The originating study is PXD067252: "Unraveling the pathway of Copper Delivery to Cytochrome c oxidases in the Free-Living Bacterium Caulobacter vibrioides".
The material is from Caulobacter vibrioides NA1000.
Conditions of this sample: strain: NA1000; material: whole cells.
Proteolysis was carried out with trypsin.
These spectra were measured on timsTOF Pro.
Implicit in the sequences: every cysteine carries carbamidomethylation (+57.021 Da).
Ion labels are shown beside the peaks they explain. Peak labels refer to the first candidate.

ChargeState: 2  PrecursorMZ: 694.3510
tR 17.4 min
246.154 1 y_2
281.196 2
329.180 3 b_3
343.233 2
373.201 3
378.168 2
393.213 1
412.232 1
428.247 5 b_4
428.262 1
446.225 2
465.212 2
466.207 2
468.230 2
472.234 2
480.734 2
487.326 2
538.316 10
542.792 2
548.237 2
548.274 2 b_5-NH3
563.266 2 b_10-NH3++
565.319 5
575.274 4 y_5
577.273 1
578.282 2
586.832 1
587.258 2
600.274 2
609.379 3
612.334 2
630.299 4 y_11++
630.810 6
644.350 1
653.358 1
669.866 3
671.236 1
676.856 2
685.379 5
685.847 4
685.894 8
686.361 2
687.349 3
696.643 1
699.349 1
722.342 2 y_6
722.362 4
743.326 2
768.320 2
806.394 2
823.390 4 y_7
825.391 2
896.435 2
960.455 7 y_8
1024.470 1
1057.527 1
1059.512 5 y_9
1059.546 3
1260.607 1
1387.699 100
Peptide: KAEVHTFEAEAR (99%)
PTMs: none | Intensity explained: 15% | Protein: DUF2188 domain-containing protein (CCNA_03224, A0A0H3CCM5) | Taxon: Caulobacter vibrioides | Precursor neutral mass: 1386.687 Da